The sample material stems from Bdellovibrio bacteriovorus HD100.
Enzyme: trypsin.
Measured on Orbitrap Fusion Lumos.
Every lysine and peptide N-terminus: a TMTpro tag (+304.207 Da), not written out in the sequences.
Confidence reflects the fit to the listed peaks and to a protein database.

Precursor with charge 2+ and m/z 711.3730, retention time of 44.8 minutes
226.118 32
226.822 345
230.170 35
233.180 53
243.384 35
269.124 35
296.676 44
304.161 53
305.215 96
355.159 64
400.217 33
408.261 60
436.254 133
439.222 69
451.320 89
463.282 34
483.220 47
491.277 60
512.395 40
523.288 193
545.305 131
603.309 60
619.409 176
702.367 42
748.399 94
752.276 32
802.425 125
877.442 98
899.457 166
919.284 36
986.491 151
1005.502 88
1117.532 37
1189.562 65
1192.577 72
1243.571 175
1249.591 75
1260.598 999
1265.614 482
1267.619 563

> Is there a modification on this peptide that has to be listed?
No modification to report.

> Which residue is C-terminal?
Residue: arginine (R).

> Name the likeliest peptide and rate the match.
MSPQEQLER
Estimated probability: 0.99
Competing matches: n/a

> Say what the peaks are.
304.161 [y2] | 305.215 [tag ion] | 355.159 [internal PQE] | 400.217 [y3-NH3] | 408.261 [a1] | 436.254 [b1] | 483.220 [internal PQEQ] | 523.288 [b2] | 545.305 [y4] | 702.367 [precursor-H2O^2] | 748.399 [b4] | 877.442 [b5] | 899.457 [y7] | 986.491 [y8] | 1005.502 [b6]

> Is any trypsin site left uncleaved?
None were missed.